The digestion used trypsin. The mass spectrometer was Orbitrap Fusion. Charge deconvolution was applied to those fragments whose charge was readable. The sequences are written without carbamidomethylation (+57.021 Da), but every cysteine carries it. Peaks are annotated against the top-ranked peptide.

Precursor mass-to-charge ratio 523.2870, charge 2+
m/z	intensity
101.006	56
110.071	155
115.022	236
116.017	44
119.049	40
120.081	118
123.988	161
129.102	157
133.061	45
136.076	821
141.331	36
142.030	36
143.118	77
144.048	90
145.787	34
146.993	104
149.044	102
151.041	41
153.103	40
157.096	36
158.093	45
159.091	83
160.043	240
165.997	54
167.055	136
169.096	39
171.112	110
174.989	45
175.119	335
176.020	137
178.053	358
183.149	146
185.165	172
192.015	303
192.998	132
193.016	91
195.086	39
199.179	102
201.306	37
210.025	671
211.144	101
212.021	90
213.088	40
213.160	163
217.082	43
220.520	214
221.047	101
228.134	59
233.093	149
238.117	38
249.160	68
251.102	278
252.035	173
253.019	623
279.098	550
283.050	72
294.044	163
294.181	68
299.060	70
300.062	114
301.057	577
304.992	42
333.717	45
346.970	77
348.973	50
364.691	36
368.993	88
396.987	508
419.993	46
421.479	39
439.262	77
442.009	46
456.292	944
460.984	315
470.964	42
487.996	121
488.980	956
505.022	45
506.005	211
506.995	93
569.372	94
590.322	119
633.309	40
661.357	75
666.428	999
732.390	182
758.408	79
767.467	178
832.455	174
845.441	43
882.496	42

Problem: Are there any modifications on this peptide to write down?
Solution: No modification to report.

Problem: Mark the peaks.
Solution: 136.076 Imm-Y, 158.093 y(1)-NH3, 175.119 y(1), 251.102 a(2), 279.098 b(2), 333.717 y(6)++, 439.262 y(4)-NH3, 456.292 y(4), 569.372 y(5), 666.428 y(6), 767.467 y(7), 882.496 y(8)

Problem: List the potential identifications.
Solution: YDTPLPLAR, probability 99%

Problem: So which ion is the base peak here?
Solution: At m/z 666.428: y(6), corresponding to the last 6 residues (PLPLAR), charge 1+.

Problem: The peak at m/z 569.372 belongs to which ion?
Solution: m/z 569.372 represents y(5), namely the last 5 residues (LPLAR), charge 1+.

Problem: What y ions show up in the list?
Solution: y1, y4, y5, y6, y7 and y8.